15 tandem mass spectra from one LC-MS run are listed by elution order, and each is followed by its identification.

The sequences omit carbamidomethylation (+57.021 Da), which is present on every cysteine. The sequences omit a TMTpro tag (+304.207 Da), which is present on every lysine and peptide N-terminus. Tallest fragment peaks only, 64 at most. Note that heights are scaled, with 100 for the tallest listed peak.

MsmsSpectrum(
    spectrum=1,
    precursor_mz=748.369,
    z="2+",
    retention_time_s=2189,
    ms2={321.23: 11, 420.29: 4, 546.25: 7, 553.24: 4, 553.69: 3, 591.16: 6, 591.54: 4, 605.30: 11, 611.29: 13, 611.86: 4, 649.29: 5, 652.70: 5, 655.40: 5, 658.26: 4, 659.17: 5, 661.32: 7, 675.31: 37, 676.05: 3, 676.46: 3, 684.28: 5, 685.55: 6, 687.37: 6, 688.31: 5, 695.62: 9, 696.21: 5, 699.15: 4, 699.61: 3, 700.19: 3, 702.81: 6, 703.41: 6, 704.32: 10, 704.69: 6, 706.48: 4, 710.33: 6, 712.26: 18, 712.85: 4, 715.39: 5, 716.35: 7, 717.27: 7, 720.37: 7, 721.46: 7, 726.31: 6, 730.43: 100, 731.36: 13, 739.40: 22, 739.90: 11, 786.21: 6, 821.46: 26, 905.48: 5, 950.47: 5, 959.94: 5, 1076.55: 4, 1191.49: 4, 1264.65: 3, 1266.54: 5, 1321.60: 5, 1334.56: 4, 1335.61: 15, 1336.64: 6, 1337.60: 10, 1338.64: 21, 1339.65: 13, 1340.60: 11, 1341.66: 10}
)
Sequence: GSGSIDEGAGEGR
Conf.: probable, 90%
Annotated peaks: 546.25 -> y6 | 675.31 -> y7 | 706.48 -> b5 | 821.46 -> b6 | 950.47 -> b7 | 1264.65 -> b11 | 1321.60 -> b12 | 658.26 -> y7-17 | 739.40 -> parent-18^2

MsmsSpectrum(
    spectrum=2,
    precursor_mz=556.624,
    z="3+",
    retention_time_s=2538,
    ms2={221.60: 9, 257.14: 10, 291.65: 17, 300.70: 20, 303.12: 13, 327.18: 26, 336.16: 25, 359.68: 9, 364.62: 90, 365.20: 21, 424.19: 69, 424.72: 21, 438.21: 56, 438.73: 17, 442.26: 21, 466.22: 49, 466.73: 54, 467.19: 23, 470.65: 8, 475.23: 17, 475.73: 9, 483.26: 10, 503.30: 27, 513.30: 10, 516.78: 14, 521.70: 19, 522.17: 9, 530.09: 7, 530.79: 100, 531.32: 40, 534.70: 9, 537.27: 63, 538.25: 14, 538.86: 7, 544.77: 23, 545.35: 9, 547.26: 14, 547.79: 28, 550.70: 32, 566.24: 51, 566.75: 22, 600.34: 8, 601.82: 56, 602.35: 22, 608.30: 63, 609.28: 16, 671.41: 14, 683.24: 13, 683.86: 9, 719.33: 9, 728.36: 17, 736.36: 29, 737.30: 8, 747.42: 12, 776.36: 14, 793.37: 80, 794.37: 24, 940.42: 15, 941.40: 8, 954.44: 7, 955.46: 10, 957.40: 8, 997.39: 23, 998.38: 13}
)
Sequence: HASAGFGQAAYQR
Conf.: secure, 99%
Annotated peaks: 303.12 -> y2 | 466.22 -> y3 | 537.27 -> y4 | 608.30 -> y5 | 736.36 -> y6 | 793.37 -> y7 | 940.42 -> y8 | 470.65 -> y8^2 | 997.39 -> y9 | 534.70 -> y10^2 | 442.26 -> b1 | 221.60 -> b1^2 | 513.30 -> b2 | 257.14 -> b2^2 | 600.34 -> b3 | 300.70 -> b3^2 | 671.41 -> b4 | 336.16 -> b4^2 | 728.36 -> b5 | 364.62 -> b5^2 | 438.21 -> b6^2 | 466.73 -> b7^2 | 530.79 -> b8^2 | 566.24 -> b9^2 | 601.82 -> b10^2 | 683.24 -> b11^2 | 747.42 -> b12^2 | 719.33 -> y6-17 | 776.36 -> y7-17 | 550.70 -> parent-18^3 | 538.25 -> y4 13C | 609.28 -> y5 13C | 737.30 -> y6 13C | 794.37 -> y7 13C | 941.40 -> y8 13C | 998.38 -> y9 13C

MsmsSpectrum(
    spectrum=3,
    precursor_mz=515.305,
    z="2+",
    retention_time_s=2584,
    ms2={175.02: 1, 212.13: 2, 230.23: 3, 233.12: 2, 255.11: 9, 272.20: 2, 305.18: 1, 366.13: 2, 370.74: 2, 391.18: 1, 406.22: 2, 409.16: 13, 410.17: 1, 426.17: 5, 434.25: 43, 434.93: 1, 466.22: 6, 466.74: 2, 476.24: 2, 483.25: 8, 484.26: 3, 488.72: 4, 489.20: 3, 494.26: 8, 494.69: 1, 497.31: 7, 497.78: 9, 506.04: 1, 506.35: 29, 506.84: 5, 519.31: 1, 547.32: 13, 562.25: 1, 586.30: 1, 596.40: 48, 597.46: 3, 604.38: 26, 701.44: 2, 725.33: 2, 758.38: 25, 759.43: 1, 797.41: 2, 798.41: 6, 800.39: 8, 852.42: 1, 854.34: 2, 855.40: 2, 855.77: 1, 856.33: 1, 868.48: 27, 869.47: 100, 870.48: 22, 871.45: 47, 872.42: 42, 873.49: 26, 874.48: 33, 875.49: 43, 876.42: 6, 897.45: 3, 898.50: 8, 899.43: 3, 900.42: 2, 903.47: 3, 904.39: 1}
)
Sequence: EIGPGPR
Conf.: secure, 99%
Annotated peaks: 272.20 -> y2 | 426.17 -> y4 | 483.25 -> y5 | 596.40 -> y6 | 434.25 -> b1 | 547.32 -> b2 | 604.38 -> b3 | 701.44 -> b4 | 758.38 -> b5 | 255.11 -> y2-17 | 409.16 -> y4-17 | 466.22 -> y5-17 | 406.22 -> a1 | 506.35 -> parent-18^2 | 410.17 -> y4-17 13C | 484.26 -> y5 13C | 597.46 -> y6 13C | 759.43 -> b5 13C

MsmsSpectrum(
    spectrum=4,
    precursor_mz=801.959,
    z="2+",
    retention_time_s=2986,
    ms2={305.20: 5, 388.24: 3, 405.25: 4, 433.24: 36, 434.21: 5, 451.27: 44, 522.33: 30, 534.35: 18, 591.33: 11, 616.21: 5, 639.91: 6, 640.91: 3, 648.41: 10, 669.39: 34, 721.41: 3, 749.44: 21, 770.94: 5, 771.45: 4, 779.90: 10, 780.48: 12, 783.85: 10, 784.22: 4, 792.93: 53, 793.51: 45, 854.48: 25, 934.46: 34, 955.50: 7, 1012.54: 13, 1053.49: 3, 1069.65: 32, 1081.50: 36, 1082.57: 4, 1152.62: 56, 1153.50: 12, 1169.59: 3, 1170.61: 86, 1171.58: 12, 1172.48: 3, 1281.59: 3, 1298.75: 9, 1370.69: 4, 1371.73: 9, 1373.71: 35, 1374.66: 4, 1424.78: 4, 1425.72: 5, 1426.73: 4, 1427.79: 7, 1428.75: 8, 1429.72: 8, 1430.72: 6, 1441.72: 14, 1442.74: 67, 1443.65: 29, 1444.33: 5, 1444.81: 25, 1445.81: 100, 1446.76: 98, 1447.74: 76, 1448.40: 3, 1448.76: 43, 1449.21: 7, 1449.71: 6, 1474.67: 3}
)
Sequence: QTGGTGQFAK
Conf.: secure, 99%
Annotated peaks: 451.27 -> y1 | 522.33 -> y2 | 669.39 -> y3 | 854.48 -> y5 | 955.50 -> y6 | 1012.54 -> y7 | 1069.65 -> y8 | 1170.61 -> y9 | 433.24 -> b1 | 534.35 -> b2 | 591.33 -> b3 | 648.41 -> b4 | 749.44 -> b5 | 934.46 -> b7 | 1081.50 -> b8 | 1152.62 -> b9 | 780.48 -> y4-17 | 405.25 -> a1 | 721.41 -> a5 | 1053.49 -> a8 | 792.93 -> parent-18^2 | 1082.57 -> b8 13C | 1153.50 -> b9 13C | 1171.58 -> y9 13C

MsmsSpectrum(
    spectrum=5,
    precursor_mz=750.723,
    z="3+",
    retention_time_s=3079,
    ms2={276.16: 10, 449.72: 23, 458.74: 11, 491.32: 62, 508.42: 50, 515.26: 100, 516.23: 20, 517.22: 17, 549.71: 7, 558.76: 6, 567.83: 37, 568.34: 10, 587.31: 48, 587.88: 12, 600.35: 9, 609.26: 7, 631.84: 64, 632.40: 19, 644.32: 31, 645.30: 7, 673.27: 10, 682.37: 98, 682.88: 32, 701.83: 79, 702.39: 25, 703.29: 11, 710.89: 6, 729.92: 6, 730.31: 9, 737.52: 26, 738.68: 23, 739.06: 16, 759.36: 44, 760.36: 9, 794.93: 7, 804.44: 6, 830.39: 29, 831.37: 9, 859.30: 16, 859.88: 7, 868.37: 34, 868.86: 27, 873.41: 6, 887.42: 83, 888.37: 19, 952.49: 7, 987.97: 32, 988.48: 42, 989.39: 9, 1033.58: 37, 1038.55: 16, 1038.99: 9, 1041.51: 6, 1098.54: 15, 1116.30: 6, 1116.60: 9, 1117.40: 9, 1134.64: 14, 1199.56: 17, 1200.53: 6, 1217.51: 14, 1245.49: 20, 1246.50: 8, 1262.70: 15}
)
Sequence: SVPGSTTVTGATGADEPAATR
Conf.: secure, 99%
Annotated peaks: 276.16 -> y2 | 515.26 -> y5 | 644.32 -> y6 | 759.36 -> y7 | 830.39 -> y8 | 887.42 -> y9 | 988.48 -> y10 | 558.76 -> y12^2 | 1217.51 -> y13 | 609.26 -> y13^2 | 491.32 -> b2 | 1033.58 -> b8 | 1134.64 -> b9 | 567.83 -> b9^2 | 1262.70 -> b11 | 631.84 -> b11^2 | 682.37 -> b12^2 | 710.89 -> b13^2 | 868.37 -> b16^2 | 952.49 -> b18^2 | 987.97 -> b19^2 | 1038.55 -> b20^2 | 1041.51 -> y11-18 | 1098.54 -> y12-18 | 549.71 -> y12-18^2 | 1199.56 -> y13-18 | 600.35 -> y13-18^2 | 587.31 -> b10-18^2 | 701.83 -> b13-18^2 | 737.52 -> b14-18^2 | 1116.60 -> y12 or b9-18 | 516.23 -> y5 13C | 760.36 -> y7 13C | 831.37 -> y8 13C | 888.37 -> y9 13C | 989.39 -> y10 13C

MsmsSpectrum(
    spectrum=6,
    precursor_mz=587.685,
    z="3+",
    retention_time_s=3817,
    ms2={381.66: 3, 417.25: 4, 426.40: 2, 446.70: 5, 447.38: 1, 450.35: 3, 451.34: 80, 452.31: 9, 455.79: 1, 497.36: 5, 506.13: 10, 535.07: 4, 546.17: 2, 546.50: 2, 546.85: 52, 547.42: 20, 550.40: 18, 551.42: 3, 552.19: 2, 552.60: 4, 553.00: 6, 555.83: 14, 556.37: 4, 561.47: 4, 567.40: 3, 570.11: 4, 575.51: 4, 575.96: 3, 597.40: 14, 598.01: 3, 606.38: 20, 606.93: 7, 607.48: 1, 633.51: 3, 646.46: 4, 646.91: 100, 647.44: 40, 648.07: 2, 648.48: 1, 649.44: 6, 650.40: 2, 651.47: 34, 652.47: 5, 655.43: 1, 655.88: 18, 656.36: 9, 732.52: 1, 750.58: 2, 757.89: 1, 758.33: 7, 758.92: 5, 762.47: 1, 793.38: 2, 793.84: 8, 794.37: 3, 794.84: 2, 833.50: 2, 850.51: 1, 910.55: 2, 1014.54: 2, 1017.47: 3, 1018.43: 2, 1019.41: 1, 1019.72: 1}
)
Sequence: NGVYTATVTVK
Conf.: secure, 99%
Annotated peaks: 451.34 -> y1 | 550.40 -> y2 | 651.47 -> y3 | 750.58 -> y4 | 575.51 -> b3 | 506.13 -> b7^2 | 555.83 -> b8^2 | 606.38 -> b9^2 | 655.88 -> b10^2 | 633.51 -> y3-18 | 546.85 -> b8-18^2 | 597.40 -> b9-18^2 | 646.91 -> b10-18^2 | 547.42 -> a3 | 452.31 -> y1 13C | 551.42 -> y2 13C | 652.47 -> y3 13C

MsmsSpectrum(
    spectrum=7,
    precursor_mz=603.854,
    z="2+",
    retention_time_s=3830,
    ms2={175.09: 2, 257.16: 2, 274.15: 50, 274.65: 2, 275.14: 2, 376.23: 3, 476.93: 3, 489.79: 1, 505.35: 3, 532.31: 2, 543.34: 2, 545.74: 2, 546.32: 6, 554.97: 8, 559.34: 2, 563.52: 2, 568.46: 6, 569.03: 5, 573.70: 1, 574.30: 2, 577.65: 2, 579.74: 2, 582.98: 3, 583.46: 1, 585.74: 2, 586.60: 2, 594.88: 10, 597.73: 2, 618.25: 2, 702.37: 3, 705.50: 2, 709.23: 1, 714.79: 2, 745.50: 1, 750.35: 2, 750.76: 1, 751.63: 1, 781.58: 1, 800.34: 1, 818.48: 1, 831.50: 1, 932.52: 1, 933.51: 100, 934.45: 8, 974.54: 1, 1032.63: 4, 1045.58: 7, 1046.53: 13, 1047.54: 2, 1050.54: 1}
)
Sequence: AELSIDVR
Conf.: secure, 99%
Annotated peaks: 274.15 -> y2 | 702.37 -> y6 | 376.23 -> b1 | 505.35 -> b2 | 933.51 -> b6 | 1032.63 -> b7 | 257.16 -> y2-17 | 594.88 -> parent-18^2 | 934.45 -> b6 13C

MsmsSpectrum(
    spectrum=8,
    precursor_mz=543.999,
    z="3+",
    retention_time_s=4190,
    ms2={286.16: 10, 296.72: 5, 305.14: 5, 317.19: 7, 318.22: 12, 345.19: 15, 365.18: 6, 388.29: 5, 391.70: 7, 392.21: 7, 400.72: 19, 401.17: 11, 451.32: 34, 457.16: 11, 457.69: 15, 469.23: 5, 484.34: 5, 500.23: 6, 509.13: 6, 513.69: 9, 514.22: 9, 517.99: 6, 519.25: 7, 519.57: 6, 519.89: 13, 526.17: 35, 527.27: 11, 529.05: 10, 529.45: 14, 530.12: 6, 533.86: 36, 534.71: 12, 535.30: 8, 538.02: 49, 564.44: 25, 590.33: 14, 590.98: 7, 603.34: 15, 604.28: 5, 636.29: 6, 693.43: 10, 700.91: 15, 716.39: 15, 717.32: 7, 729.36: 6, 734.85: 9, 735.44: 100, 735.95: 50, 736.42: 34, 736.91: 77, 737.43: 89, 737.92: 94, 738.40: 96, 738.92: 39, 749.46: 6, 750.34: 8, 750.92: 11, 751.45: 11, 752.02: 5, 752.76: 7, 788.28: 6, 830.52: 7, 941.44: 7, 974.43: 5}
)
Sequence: LRDTFELK
Conf.: probable, 90%
Annotated peaks: 451.32 -> y1 | 564.44 -> y2 | 693.43 -> y3 | 941.44 -> y5 | 529.05 -> y6^2 | 345.19 -> b3^2 | 469.23 -> b5^2 | 533.86 -> b6^2 | 590.33 -> b7^2 | 519.89 -> y6-18^2 | 538.02 -> parent-18^3

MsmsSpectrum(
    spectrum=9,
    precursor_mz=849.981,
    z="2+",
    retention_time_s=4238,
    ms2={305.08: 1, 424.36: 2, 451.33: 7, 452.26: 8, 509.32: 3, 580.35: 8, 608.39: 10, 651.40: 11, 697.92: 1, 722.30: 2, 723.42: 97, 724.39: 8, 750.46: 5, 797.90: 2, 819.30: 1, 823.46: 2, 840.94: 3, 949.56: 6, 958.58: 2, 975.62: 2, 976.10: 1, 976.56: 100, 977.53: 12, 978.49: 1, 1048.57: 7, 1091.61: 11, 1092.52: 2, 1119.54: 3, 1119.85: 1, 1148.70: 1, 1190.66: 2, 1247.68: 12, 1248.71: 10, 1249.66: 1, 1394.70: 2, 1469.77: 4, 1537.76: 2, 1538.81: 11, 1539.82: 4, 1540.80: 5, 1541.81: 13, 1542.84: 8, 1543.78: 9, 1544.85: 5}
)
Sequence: FGVDPEVAEK
Conf.: secure, 99%
Annotated peaks: 451.33 -> y1 | 651.40 -> y3 | 750.46 -> y4 | 976.56 -> y6 | 1091.61 -> y7 | 1247.68 -> y9 | 452.26 -> b1 | 509.32 -> b2 | 608.39 -> b3 | 723.42 -> b4 | 949.56 -> b6 | 1048.57 -> b7 | 1119.54 -> b8 | 958.58 -> y6-18 | 424.36 -> a1 | 840.94 -> parent-18^2 | 724.39 -> b4 13C | 977.53 -> y6 13C | 1092.52 -> y7 13C

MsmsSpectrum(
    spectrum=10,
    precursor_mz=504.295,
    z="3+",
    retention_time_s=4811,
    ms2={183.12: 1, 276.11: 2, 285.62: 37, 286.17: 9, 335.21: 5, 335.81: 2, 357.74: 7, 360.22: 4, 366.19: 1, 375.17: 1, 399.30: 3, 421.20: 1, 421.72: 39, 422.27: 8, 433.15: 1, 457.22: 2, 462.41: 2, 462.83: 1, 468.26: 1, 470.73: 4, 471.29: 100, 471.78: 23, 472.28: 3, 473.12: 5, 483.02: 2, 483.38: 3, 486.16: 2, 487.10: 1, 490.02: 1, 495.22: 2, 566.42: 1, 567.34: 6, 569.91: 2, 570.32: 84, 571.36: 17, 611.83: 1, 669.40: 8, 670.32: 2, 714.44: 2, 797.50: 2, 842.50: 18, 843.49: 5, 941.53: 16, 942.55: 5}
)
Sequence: YVFQVPLANR
Conf.: secure, 99%
Annotated peaks: 360.22 -> y3 | 570.32 -> y5 | 285.62 -> y5^2 | 669.40 -> y6 | 335.21 -> y6^2 | 797.50 -> y7 | 399.30 -> y7^2 | 567.34 -> b2 | 714.44 -> b3 | 357.74 -> b3^2 | 842.50 -> b4 | 421.72 -> b4^2 | 941.53 -> b5 | 471.29 -> b5^2 | 571.36 -> y5 13C | 670.32 -> y6 13C | 843.49 -> b4 13C | 942.55 -> b5 13C

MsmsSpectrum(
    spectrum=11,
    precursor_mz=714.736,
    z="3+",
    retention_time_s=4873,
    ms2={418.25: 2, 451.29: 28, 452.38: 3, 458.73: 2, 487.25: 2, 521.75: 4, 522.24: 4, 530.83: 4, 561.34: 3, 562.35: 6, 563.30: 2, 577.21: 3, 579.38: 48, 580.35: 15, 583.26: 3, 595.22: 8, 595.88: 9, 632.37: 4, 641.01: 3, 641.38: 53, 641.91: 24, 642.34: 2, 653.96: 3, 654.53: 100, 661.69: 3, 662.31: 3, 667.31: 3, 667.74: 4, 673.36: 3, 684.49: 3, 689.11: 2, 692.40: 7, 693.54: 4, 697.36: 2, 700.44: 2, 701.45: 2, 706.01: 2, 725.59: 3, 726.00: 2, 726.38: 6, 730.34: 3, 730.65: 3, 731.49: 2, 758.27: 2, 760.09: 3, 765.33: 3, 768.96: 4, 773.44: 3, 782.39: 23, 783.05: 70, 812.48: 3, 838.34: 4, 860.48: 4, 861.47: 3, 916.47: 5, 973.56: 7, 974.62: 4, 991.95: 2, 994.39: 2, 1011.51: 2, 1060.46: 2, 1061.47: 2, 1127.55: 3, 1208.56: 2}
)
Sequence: ETPVELSFDQIQK
Conf.: secure, 99%
Annotated peaks: 451.29 -> y1 | 579.38 -> y2 | 692.40 -> y3 | 641.38 -> y8^2 | 632.37 -> b3 | 860.48 -> b5 | 973.56 -> b6 | 530.83 -> b7^2 | 782.39 -> b11^2 | 561.34 -> y2-18 | 562.35 -> y2-17 | 452.38 -> y1 13C | 563.30 -> y2-17 13C | 580.35 -> y2 13C | 693.54 -> y3 13C | 861.47 -> b5 13C | 974.62 -> b6 13C

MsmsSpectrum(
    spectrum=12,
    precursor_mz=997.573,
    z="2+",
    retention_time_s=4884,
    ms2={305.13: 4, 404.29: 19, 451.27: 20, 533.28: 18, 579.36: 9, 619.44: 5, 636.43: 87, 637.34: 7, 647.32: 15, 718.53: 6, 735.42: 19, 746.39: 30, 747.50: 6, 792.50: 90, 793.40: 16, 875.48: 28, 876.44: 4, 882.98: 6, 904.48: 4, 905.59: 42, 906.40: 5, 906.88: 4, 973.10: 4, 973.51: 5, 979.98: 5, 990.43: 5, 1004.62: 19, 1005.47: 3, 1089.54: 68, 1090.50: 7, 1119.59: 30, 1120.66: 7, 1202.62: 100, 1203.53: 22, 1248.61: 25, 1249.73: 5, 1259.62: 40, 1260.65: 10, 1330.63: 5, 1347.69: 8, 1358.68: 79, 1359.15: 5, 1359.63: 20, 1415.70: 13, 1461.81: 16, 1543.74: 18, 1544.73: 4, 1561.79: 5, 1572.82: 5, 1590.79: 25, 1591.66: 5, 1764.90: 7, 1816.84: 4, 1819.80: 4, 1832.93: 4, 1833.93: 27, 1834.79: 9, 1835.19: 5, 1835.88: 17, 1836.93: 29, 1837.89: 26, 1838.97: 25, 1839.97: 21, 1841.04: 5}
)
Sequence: VENVEDVLGVGQK
Conf.: secure, 99%
Annotated peaks: 451.27 -> y1 | 579.36 -> y2 | 636.43 -> y3 | 735.42 -> y4 | 792.50 -> y5 | 905.59 -> y6 | 1004.62 -> y7 | 1119.59 -> y8 | 1248.61 -> y9 | 1347.69 -> y10 | 1461.81 -> y11 | 1590.79 -> y12 | 404.29 -> b1 | 533.28 -> b2 | 647.32 -> b3 | 746.39 -> b4 | 875.48 -> b5 | 990.43 -> b6 | 1089.54 -> b7 | 1202.62 -> b8 | 1259.62 -> b9 | 1358.68 -> b10 | 1415.70 -> b11 | 1543.74 -> b12 | 1572.82 -> y12-18 | 973.51 -> b6-17 | 637.34 -> y3 13C | 747.50 -> b4 13C | 793.40 -> y5 13C | 876.44 -> b5 13C | 906.40 -> y6 13C | 1005.47 -> y7 13C | 1090.50 -> b7 13C | 1120.66 -> y8 13C | 1203.53 -> b8 13C | 1249.73 -> y9 13C | 1260.65 -> b9 13C | 1544.73 -> b12 13C | 1591.66 -> y12 13C

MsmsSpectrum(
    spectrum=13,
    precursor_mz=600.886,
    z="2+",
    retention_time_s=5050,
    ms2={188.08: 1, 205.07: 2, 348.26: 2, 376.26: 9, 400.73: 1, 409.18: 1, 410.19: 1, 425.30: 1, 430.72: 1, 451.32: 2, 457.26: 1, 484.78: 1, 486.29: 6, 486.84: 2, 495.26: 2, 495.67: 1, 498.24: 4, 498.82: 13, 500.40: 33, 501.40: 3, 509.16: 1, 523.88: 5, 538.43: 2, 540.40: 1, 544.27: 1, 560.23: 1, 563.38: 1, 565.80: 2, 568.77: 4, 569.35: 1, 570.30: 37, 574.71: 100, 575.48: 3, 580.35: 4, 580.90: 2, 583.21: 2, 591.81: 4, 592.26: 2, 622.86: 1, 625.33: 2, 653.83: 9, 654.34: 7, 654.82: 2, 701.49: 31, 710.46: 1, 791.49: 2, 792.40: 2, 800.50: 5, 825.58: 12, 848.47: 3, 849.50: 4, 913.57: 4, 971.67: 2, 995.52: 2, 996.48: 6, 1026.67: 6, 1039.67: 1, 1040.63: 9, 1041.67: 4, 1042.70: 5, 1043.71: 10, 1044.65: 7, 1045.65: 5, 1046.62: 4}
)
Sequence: APLDVLIR
Conf.: secure, 98%
Annotated peaks: 500.40 -> y4 | 825.58 -> y7 | 376.26 -> b1 | 701.49 -> b4 | 800.50 -> b5 | 913.57 -> b6 | 1026.67 -> b7 | 501.40 -> y4 13C

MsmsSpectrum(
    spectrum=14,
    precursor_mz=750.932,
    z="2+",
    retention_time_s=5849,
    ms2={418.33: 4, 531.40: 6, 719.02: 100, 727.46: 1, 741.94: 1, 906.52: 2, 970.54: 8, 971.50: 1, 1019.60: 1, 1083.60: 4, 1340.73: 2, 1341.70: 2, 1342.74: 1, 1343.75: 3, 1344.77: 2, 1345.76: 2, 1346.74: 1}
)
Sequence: LLPVFTGM[+15.9949]FR
Conf.: probable, 90%
Annotated peaks: 970.54 -> y8 | 1083.60 -> y9 | 418.33 -> b1 | 531.40 -> b2 | 971.50 -> y8 13C

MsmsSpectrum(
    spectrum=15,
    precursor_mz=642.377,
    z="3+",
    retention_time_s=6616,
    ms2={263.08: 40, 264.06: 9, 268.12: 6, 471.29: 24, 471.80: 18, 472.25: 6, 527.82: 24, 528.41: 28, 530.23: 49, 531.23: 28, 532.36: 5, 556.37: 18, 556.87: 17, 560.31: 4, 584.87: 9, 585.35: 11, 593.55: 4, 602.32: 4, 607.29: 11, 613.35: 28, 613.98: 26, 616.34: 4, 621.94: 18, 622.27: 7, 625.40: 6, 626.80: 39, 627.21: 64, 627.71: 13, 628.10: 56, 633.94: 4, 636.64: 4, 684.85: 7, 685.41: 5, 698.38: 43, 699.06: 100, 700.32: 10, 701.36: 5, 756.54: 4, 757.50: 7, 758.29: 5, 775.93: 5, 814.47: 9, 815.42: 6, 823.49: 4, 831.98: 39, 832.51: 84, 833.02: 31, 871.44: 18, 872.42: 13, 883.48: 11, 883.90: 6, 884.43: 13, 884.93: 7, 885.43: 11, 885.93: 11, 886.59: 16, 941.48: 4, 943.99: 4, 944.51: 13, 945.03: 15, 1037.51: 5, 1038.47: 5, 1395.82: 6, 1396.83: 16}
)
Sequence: LGPLAQGLGGGGIPGLPF
Conf.: probable, 90%
Annotated peaks: 263.08 -> y2 | 530.23 -> y5 | 700.32 -> y7 | 757.50 -> y8 | 814.47 -> y9 | 871.44 -> y10 | 685.41 -> b4 | 756.54 -> b5 | 884.43 -> b6 | 941.48 -> b7 | 471.29 -> b7^2 | 527.82 -> b8^2 | 556.37 -> b9^2 | 584.87 -> b10^2 | 613.35 -> b11^2 | 1395.82 -> b13 | 698.38 -> b13^2 | 831.98 -> b16^2 | 625.40 -> y6-18 | 1037.51 -> b8-17 | 636.64 -> parent-18^3 | 701.36 -> y7 13C | 872.42 -> y10 13C

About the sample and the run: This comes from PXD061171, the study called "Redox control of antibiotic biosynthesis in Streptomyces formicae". The sample was sourced from Streptomyces formicae. Conditions of this sample: material: whole-cell biomass; medium: SFM agar; time: 5 days growth. Digestion protease: trypsin. Data were collected with CID fragmentation on Orbitrap Eclipse. MS2 resolution: low (0.5 m/z tolerance).